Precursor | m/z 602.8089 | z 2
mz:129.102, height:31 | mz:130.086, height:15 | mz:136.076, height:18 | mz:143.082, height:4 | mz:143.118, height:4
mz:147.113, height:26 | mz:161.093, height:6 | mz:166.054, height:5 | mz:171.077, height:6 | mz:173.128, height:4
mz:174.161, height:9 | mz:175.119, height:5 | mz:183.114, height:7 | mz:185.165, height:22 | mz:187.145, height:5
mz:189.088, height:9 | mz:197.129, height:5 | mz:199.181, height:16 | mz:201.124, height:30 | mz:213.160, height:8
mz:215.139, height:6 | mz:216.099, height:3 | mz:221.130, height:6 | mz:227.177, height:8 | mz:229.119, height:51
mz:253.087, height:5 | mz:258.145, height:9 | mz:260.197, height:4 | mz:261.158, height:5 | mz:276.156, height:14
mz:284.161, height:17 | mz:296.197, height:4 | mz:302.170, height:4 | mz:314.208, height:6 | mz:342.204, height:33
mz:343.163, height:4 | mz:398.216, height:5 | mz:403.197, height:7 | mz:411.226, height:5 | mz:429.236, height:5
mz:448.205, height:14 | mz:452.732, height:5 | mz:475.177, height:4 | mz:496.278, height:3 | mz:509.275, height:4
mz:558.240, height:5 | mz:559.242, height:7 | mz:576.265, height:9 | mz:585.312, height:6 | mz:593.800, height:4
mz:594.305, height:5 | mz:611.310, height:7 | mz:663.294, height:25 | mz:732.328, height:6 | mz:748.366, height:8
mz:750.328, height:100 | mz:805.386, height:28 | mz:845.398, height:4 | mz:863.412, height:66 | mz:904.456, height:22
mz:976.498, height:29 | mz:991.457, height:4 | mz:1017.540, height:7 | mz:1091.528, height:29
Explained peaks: 147.113: y1 +K; 276.156: y2 +E; 448.205: y4 +GD; 576.265: y5 +Q; 663.294: y6 +S; 750.328: y7 +S; 863.412: y8 +L; 976.498: y9 +I; 1091.528: y10 +D; 229.119: b2 +ID; 342.204: b3 +I; 129.102: y1-18; 130.086: y1-17; 258.145: y2-18; 559.242: y5-17; 845.398: y8-18; 201.124: a2; 314.208: a3; 593.800: p-18^2; 199.181: internal IL-28; 216.099: internal SQ; 227.177: internal IL; 429.236: internal DILS
Assignment: IDILSSQGDEK
Confidence: 99%
Competing matches: none found
Elemental formula: C50H85N13O21
Mass error: +4.1 ppm
Backbone bonds with an ion: 9 of 10
Observed mass: 1203.603 Da
Residues whose order the peaks leave open: G8-D9

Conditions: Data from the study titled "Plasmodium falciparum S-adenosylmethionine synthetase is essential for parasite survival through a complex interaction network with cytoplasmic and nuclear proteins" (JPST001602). The peptides come from proteins digested with trypsin. Fragmentation mode: HCD.